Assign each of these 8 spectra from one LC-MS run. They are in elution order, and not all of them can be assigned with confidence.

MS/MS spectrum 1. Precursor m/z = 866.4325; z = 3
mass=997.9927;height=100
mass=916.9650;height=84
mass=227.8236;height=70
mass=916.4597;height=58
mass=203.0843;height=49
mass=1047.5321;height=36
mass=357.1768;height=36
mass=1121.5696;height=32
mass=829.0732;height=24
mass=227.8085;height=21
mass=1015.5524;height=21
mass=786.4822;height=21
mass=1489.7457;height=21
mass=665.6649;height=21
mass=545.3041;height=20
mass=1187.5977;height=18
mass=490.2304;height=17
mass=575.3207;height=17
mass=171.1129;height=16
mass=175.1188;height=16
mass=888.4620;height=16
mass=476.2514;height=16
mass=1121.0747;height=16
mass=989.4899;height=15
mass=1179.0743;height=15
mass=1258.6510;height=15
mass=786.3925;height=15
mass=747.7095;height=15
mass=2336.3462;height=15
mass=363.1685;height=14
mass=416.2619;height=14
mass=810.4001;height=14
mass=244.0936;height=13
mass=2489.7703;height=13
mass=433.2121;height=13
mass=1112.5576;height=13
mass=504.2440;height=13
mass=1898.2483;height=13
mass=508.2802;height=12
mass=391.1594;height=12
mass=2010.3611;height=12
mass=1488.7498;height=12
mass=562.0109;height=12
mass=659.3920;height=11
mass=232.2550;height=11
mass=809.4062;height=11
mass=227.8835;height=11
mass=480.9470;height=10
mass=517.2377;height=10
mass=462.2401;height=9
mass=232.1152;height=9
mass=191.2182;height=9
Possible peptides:
1. LGADFVYGGTKTEAGN(+0.98)GGDKLEAVAR 0.98
Calculated mass: 2596.2769 Da
Order not shown by the fragments: L1-G2, A3-D4, G8-A14, G15-N16, G17-D19, K20-L21, A23-A25
Ion assignments: y1 (175.1188); y4 (416.2619); y5 (545.3041); y7 (786.4822); y10 (1015.5524); y10(2+) (508.2802); y12 (1187.5977); y19(2+) (916.4597); y20(2+) (997.9927); y21(2+) (1047.5321); b2 (171.1129); b4 (357.1768); b5 (504.2440); a5 (476.2514); internal GAD (244.0936); internal GADF (391.1594); y19(2+)+i (916.9650)

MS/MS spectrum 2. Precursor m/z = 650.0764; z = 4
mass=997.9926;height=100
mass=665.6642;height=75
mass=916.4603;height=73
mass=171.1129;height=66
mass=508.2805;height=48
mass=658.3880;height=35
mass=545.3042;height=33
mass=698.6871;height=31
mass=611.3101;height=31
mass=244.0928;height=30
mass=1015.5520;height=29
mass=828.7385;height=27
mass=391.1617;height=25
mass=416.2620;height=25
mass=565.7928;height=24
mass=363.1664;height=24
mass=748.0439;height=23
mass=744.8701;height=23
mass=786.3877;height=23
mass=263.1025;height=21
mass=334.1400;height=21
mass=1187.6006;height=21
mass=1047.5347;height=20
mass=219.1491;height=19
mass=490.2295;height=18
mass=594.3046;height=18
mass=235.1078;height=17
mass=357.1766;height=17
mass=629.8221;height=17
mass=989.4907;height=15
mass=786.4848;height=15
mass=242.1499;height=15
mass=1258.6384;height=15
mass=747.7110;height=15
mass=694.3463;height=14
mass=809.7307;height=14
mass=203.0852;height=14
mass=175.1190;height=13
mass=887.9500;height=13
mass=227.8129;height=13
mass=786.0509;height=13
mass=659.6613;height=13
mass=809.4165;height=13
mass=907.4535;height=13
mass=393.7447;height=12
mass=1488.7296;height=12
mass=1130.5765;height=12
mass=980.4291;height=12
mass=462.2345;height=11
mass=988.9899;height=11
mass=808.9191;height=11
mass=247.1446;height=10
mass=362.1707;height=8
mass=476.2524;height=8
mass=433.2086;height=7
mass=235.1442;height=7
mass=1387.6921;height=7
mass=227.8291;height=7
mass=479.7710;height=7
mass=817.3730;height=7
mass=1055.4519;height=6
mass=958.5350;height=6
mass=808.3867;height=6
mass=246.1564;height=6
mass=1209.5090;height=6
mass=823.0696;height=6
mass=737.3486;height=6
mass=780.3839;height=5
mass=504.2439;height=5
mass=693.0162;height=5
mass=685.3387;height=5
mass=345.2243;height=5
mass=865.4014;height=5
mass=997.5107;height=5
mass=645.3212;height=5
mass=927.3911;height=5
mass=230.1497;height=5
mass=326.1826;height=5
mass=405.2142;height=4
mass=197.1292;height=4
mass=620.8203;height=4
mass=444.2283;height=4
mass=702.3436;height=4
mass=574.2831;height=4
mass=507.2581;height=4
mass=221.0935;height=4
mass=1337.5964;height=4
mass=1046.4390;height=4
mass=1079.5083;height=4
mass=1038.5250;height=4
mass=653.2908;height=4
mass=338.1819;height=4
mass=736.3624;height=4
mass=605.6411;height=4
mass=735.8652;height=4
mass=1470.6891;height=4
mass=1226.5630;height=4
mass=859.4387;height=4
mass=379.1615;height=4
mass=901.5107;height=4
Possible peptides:
1. LGADFVYGGTKTEAGN(+0.98)GGDKLEAVAR 0.99
Calculated mass: 2596.2769 Da
Order not shown by the fragments: none
Ion assignments: y1 (175.1190); y2 (246.1564); y3 (345.2243); y4 (416.2620); y5 (545.3042); y6 (658.3880); y7 (786.4848); y7(2+) (393.7447); y8 (901.5107); y9 (958.5350); y9(2+) (479.7710); y10 (1015.5520); y10(2+) (508.2805); y11 (1130.5765); y11(2+) (565.7928); y12 (1187.6006); y12(2+) (594.3046); y13 (1258.6384); y13(2+) (629.8221); y14 (1387.6921); y14(2+) (694.3463); y15 (1488.7296); y15(2+) (744.8701); y16(2+) (808.9191); y17(2+) (859.4387); y18(2+) (887.9500); y19(2+) (916.4603); y19(3+) (611.3101); y20(2+) (997.9926); y20(3+) (665.6642); y21(2+) (1047.5347); y21(3+) (698.6871); y22(3+) (747.7110); y23(3+) (786.0509); y24(3+) (809.7307); y25(3+) (828.7385); b2 (171.1129); b3 (242.1499); b4 (357.1766); b5 (504.2439); y13-18(2+) (620.8203); y14-18(2+) (685.3387); y15-18(2+) (735.8652); y19-18(2+) (907.4535); y20-18(2+) (988.9899); y21-18(2+) (1038.5250); a5 (476.2524); internal FV-28 (219.1491); internal YG (221.0935); internal TK (230.1497); internal DF-28 (235.1078); internal GAD (244.0928); internal FV (247.1446); internal DF (263.1025); internal ADF (334.1400); internal DFV (362.1707); internal YGGT (379.1615); internal GADF (391.1617); internal ADFV (433.2086); y15-18(2+)+i (736.3624); y22(3+)+i (748.0439); y23(3+)+i (786.3877); y16(2+)+i (809.4165); y20-18(2+)+i (989.4907)

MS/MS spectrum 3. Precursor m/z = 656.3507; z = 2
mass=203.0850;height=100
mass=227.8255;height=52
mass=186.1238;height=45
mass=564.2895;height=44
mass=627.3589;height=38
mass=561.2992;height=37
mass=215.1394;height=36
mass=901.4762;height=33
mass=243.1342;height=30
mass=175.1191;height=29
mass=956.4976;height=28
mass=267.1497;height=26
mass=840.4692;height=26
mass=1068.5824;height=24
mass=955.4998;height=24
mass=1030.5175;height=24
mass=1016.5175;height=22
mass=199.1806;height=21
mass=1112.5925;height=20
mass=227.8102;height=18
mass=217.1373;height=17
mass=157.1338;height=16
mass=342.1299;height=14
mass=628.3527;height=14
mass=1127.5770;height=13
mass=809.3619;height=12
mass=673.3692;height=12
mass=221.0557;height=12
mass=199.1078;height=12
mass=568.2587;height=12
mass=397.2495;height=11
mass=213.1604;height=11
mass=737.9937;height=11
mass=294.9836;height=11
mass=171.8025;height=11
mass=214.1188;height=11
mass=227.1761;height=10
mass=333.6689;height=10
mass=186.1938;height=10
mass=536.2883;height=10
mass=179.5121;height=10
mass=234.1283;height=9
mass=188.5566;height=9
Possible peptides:
1. IAPEDLEQLQR 0.85
2. anything else 0.15
Calculated mass: 1310.6830 Da
Order not shown by the fragments: I1-A2, D5-L6, E7-Q10
Ion assignments: y1 (175.1191); y5 (673.3692); y7 (901.4762); y8 (1030.5175); y9 (1127.5770); y9(2+) (564.2895); a2 (157.1338)

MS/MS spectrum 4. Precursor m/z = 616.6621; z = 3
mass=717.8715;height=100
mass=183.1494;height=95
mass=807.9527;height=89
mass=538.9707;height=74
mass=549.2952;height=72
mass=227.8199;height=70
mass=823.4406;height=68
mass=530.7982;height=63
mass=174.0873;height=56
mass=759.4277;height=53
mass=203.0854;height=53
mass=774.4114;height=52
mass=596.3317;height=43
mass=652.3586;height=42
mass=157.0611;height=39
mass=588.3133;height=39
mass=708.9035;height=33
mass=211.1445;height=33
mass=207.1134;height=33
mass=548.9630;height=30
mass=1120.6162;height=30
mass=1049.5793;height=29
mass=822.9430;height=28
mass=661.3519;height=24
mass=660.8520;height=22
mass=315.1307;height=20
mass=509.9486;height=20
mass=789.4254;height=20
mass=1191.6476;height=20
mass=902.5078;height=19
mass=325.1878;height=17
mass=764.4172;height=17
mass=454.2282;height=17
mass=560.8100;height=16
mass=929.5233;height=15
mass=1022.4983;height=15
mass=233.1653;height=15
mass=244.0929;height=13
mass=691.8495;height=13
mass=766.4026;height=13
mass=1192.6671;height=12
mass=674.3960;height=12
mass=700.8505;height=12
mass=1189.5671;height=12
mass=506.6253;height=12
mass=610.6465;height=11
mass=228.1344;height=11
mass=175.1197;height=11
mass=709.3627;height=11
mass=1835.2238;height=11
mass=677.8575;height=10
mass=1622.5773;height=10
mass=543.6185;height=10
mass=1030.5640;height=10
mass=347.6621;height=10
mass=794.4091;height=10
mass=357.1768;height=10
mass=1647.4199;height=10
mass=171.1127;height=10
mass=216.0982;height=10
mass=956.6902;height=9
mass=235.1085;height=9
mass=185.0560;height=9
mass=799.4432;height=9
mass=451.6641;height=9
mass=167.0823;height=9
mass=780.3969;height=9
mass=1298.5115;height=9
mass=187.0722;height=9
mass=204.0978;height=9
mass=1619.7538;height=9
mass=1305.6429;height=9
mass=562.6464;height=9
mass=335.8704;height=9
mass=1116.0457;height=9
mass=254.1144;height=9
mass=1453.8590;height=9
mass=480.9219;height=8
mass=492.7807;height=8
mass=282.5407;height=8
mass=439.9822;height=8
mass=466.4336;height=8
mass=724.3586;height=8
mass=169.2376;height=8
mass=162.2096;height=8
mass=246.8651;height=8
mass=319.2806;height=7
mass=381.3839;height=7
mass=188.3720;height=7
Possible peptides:
1. NSPLNEAAFLDRASNVK picked at isotope +2 0.85
2. N(+0.98)SPLNEAAFLDRASNVK picked at isotope +1 0.05
Either deamidation, or the instrument picked a heavier isotope.
Calculated mass: 1844.9381 Da
Order not shown by the fragments: N1-S2, R12-K17
Ion assignments under the best match: y6 (674.3960); y7 (789.4254); y8 (902.5078); y9 (1049.5793); y10 (1120.6162); y10(2+) (560.8100); y11 (1191.6476); y11(2+) (596.3317); y12(2+) (660.8520); y13(2+) (717.8715); y14(2+) (774.4114); y15(2+) (822.9430); y15(3+) (548.9630); y13-17(2+) (709.3627); b2-17 (185.0560); a2 (174.0873); internal NEA (315.1307); internal PLN (325.1878); internal LNE (357.1768); internal PLNE (454.2282); y15(3+)+i (549.2952); y12(2+)+i (661.3519); y15(2+)+i (823.4406)

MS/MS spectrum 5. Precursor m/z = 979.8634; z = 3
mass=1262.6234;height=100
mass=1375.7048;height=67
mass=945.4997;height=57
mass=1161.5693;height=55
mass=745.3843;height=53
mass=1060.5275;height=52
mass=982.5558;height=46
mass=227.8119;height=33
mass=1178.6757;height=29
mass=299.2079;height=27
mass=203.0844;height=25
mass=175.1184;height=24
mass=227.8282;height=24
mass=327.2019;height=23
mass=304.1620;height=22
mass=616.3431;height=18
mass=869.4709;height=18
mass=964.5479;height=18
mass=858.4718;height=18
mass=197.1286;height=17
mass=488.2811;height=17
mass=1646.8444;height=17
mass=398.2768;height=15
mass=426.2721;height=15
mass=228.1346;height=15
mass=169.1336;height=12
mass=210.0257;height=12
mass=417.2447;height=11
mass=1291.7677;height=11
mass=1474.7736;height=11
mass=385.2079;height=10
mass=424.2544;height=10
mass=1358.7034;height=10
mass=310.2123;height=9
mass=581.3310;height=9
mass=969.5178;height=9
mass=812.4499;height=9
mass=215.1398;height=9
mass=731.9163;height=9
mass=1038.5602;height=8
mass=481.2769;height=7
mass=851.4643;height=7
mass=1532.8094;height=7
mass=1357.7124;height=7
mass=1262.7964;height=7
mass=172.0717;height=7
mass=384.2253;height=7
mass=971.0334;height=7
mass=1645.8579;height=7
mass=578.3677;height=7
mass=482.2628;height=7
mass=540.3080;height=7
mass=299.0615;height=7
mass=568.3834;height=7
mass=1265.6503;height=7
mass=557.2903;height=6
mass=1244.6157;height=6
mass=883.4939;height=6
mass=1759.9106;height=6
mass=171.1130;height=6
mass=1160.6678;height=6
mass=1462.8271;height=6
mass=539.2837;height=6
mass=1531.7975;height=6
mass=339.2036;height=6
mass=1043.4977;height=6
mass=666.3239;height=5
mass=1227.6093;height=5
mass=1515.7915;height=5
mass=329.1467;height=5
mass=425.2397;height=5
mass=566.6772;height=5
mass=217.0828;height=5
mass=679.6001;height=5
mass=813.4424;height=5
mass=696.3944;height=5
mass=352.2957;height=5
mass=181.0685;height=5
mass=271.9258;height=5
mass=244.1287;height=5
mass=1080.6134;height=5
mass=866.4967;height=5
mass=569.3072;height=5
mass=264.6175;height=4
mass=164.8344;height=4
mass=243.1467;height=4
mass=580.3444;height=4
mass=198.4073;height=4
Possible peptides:
1. GLGVVGLDTGLPVIN(+0.98)GVLTTDSIEQAIER 0.70
2. GLGVVGLDTGLPVINGVLTTDSIEQAIER picked at isotope +1 0.15
Either deamidation, or the instrument picked a heavier isotope.
Ion assignments under the best match: y1 (175.1184); y2 (304.1620); y3 (417.2447); y4 (488.2811); y5 (616.3431); y6 (745.3843); y7 (858.4718); y8 (945.4997); y9 (1060.5275); y10 (1161.5693); y11 (1262.6234); y12 (1375.7048); y13 (1474.7736); y14 (1531.7975); y15 (1646.8444); y16 (1759.9106); b2 (171.1130); b3 (228.1346); b4 (327.2019); b5 (426.2721); b9 (812.4499); b10 (869.4709); b11 (982.5558); b13 (1178.6757); b14 (1291.7677); y9-17 (1043.4977); y11-18 (1244.6157); y12-18 (1357.7124); y18-18(2+) (969.5178); b7-18 (578.3677); b10-18 (851.4643); b11-18 (964.5479); b13-18 (1160.6678); a4 (299.2079); a5 (398.2768); internal PV-28 (169.1336); internal PV (197.1286); internal LT (215.1398); internal DT (217.0828); internal LPV (310.2123); internal EQA (329.1467); internal VGLD (385.2079); internal PVIN(+0.98) (425.2397); internal PVIN(+0.98)G (482.2628); internal PVIN(+0.98)GV (581.3310); y14+i (1532.8094)

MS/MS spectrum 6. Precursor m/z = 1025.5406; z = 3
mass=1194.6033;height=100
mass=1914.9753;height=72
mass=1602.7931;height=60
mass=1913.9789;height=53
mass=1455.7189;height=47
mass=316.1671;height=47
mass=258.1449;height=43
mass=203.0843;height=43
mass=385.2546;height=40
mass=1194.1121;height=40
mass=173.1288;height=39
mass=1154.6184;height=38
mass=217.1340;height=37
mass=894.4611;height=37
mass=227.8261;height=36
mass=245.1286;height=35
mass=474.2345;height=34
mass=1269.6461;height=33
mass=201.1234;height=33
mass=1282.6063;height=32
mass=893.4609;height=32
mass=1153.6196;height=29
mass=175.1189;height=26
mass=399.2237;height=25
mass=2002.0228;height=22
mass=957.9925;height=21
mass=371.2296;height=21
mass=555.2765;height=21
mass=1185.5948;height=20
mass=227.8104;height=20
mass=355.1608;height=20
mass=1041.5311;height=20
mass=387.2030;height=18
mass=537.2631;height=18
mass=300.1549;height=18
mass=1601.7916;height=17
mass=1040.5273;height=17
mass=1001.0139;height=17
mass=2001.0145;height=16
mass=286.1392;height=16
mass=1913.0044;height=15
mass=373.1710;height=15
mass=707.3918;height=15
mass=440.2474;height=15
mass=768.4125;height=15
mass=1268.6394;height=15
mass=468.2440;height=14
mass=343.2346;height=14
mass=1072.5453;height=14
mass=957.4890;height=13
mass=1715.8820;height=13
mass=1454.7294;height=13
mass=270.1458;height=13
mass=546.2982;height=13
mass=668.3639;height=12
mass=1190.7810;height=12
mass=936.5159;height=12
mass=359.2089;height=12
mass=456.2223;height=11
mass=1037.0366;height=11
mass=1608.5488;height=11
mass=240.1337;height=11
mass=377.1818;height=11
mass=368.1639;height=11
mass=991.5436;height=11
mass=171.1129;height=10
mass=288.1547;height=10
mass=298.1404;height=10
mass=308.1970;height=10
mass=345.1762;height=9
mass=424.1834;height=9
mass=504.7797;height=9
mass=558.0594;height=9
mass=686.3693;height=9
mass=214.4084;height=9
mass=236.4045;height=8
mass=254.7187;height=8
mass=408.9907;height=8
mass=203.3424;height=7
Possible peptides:
1. SLGIDSIPFAASPTIFWDLFGEQGHPIR picked at isotope +3 0.90
Calculated mass: 3070.5553 Da
Order not shown by the fragments: S1-L2, D5-I7, P8-I15, G21-E22, Q23-H25, P26-I27
Ion assignments: y1 (175.1189); y3 (385.2546); y6 (707.3918); y8 (893.4609); y9 (1040.5273); y10 (1153.6196); y11 (1268.6394); y12 (1454.7294); y13 (1601.7916); b2 (201.1234); b3 (258.1449); b4 (371.2296); b7 (686.3693); b3-18 (240.1337); b5-18 (468.2440); b6-18 (555.2765); b7-18 (668.3639); a2 (173.1288); a4 (343.2346); internal GID (286.1392); internal PFA (316.1671); internal GIDS (373.1710); internal FAAS (377.1818); internal PFAA (387.2030); internal LGID (399.2237); internal PFAAS (474.2345); y8+i (894.4611); y9+i (1041.5311); y10+i (1154.6184); y11+i (1269.6461); y13+i (1602.7931)

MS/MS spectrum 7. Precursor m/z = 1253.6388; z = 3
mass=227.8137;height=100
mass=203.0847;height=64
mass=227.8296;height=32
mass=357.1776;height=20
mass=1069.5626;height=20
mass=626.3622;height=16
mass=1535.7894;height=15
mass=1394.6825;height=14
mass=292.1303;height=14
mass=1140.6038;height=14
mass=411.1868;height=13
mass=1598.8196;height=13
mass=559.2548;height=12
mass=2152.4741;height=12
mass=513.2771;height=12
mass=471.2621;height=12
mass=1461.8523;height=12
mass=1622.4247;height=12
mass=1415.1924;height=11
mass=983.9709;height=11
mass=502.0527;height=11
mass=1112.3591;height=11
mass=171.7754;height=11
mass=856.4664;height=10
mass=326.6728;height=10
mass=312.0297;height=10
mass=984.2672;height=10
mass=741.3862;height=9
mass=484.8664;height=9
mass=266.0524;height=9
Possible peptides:
1. AMLQDIAILTGATVISEEVGM(+15.99)SLEQASLQDLGTAHK picked at isotope +2 0.90
Calculated mass: 3755.8961 Da
Order not shown by the fragments: A1-M2, L3-D5, I6-I8, T10-Q25, S27-Q29, G32-K36
Ion assignments: y5 (513.2771); y6 (626.3622); y7 (741.3862); y10 (1069.5626); y11 (1140.6038); y27(2+) (1394.6825); b2 (203.0847); b5 (559.2548); b8 (856.4664); internal LQD (357.1776)

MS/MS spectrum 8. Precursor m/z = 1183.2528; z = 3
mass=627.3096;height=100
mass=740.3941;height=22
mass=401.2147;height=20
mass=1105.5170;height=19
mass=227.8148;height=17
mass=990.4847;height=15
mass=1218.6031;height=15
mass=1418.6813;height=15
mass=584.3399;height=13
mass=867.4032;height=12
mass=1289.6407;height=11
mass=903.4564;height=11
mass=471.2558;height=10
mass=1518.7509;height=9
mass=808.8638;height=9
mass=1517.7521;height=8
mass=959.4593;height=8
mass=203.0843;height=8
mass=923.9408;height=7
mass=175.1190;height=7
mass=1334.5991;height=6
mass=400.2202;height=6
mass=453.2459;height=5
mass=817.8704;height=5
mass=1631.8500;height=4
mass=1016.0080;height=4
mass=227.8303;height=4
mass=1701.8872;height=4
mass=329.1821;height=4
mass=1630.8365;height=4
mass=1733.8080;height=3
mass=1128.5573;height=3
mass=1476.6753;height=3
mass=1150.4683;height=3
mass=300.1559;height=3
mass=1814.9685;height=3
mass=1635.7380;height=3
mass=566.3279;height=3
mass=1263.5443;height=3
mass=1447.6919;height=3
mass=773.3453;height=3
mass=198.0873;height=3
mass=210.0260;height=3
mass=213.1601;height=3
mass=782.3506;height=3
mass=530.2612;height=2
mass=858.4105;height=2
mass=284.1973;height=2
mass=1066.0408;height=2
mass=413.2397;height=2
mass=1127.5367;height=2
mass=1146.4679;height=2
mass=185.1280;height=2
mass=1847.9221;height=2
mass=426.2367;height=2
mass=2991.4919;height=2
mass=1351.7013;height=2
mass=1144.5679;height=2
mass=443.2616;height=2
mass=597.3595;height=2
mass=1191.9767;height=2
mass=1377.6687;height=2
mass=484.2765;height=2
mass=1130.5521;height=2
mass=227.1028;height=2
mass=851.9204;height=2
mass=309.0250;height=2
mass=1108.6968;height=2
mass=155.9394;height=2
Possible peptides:
1. GSALAALN(+0.98)GDAGQYGESAVLALVEALDSYIPEPER 0.85
2. GSALAALNGDAGQ(+0.98)YGESAVLALVEALDSYIPEPER 0.05
Calculated mass: 3546.7366 Da
Order not shown by the fragments: G1-L4, N8-Q13, Y14-E16, S17-V19, P33-E34
Ion assignments under the best match: y1 (175.1190); y3 (401.2147); y4 (530.2612); y5 (627.3096); y6 (740.3941); y7 (903.4564); y8 (990.4847); y9 (1105.5170); y10 (1218.6031); y11 (1289.6407); y12 (1418.6813); y13 (1517.7521); y14 (1630.8365); y15 (1701.8872); y16 (1814.9685); b4 (329.1821); b5 (400.2202); b6 (471.2558); b7 (584.3399); b13 (1127.5367); b16 (1476.6753); b19 (1733.8080); b3-18 (198.0873); b6-18 (453.2459); b7-18 (566.3279); a6 (443.2616); internal AL (185.1280); internal VL (213.1601); internal PE (227.1028); internal AVL (284.1973); internal ALN(+0.98) (300.1559); internal ALVE (413.2397); y13+i (1518.7509); y14+i (1631.8500)

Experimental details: The proteins underwent trypsin digestion. Measurements were performed with Orbitrap Exploris 240 as the instrument.